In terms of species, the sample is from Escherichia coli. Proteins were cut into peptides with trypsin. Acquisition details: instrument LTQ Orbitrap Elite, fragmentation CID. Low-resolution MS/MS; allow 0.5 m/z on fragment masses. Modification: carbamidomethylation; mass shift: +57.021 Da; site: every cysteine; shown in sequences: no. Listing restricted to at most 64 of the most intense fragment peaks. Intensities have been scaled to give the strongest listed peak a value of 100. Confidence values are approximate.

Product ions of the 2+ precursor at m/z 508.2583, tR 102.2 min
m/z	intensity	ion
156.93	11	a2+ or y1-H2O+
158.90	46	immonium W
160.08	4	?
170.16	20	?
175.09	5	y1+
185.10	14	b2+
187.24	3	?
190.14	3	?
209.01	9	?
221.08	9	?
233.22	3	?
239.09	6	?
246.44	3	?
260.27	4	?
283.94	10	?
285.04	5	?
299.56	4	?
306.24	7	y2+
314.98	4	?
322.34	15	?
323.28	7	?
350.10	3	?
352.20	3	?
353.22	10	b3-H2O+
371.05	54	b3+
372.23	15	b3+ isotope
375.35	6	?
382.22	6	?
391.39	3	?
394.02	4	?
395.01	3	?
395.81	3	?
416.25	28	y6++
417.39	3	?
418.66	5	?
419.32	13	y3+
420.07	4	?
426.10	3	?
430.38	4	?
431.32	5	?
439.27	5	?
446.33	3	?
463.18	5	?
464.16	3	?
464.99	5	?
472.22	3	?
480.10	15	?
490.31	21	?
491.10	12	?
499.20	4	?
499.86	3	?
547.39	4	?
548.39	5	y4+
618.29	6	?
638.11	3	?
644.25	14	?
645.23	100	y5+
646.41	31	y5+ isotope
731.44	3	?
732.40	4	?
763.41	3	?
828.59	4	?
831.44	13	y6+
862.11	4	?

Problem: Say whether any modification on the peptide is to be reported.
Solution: Negative.

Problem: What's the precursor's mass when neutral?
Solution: The m/z less the proton mass (1.00728), all multiplied by 2, is 1014.502 Da.

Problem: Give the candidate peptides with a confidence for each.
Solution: SPWPELMR
Match confidence: 0.99

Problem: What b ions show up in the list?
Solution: b2 and b3.

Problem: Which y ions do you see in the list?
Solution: y1, y2, y3, y4, y5 and y6.

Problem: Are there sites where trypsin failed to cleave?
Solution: No.